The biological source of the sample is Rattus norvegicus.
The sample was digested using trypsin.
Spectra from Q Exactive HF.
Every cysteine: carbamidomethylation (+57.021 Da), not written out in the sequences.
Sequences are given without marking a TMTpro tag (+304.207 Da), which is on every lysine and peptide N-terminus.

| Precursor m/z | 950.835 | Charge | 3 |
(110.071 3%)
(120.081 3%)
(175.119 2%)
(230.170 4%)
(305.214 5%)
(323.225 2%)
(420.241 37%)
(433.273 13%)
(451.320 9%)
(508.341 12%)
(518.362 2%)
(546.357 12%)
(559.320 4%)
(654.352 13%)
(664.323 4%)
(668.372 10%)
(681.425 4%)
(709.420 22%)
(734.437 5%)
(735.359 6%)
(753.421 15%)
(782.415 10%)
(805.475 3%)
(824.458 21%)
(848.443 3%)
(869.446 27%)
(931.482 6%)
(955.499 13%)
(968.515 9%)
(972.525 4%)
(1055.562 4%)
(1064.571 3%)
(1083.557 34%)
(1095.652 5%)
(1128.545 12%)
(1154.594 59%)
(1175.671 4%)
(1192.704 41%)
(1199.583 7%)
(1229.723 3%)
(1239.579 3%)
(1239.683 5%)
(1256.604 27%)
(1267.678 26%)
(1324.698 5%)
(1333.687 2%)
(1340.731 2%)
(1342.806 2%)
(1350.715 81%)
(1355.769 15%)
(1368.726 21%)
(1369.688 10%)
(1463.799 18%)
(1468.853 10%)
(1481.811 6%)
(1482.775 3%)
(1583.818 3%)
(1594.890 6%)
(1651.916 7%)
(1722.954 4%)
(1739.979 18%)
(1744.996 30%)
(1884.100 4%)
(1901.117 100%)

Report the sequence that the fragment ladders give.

Since the precursor at m/z 950.835 has charge 3+, its neutral mass is 2849.483 Da.

Reading the y ions from the C-terminus, with water plus a proton (19.018) as the start:
y1 451.320: +432.302 = K(+304.21)
y2 508.341: +57.021 = G
y3 668.372: +160.031 = C(+57.02)
y4 782.415: +114.043 = N
y5 869.446: +87.031 = S
y6 968.515: +99.069 = V
y7 1128.545: +160.030 = C(+57.02)
y8 1199.583: +71.038 = A
y9 1256.604: +57.021 = G
y10 1369.688: +113.084 = L/I
y11 1482.775: +113.087 = L/I
y12 1583.818: +101.043 = T
MH+ minus the last y ion: 1266.67 = an unread stretch

For the b series, read from the N-terminus and start from a proton (1.007):
b1 420.241: +419.234 = D with the terminal +304.21
b3 654.352: +234.111 = a gap that may be A + Y, or F + S, or H + P (this step gives no order)
b4 753.421: +99.069 = V
b5 824.458: +71.037 = A
b6 955.499: +131.041 = M
b7 1083.557: +128.058 = Q
b8 1154.594: +71.037 = A
b9 1267.678: +113.084 = L/I
b10 1368.726: +101.048 = T
b11 1481.811: +113.085 = L/I
b12 1594.890: +113.079 = L/I
b13 1651.916: +57.026 = G
b14 1722.954: +71.038 = A

From these steps alone: D(234.111 Da)VAMQALTLLGACVSNCGK. L stands for leucine or isoleucine, which have the same mass.

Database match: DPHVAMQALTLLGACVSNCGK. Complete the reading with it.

234.111 Da is PH, whose residues add up to 234.112.
Its calculated mass is 2849.485 Da, and the precursor gives 2849.483.

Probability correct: 0.99
Fragment assignments:
1350.72,b10-18
1154.59,b8
420.24,b1
1083.56,b7
869.45,y5
1256.60,y9
1267.68,b9
1368.73,b10
824.46,b5
1463.80,b11-18
753.42,b4
955.50,b6
654.35,b3
508.34,y2
1128.55,y7
1369.69,y10
668.37,y3
782.42,y4
968.52,y6
451.32,y1
1199.58,y8
1651.92,b13
1481.81,b11
1594.89,b12
305.21,whole tag
1239.68,a9
664.32,PHVAMQ internal
1055.56,a7
1722.95,b14
1482.78,y11
1583.82,y12
1239.58,y9-17
110.07,Imm-H
1340.73,a10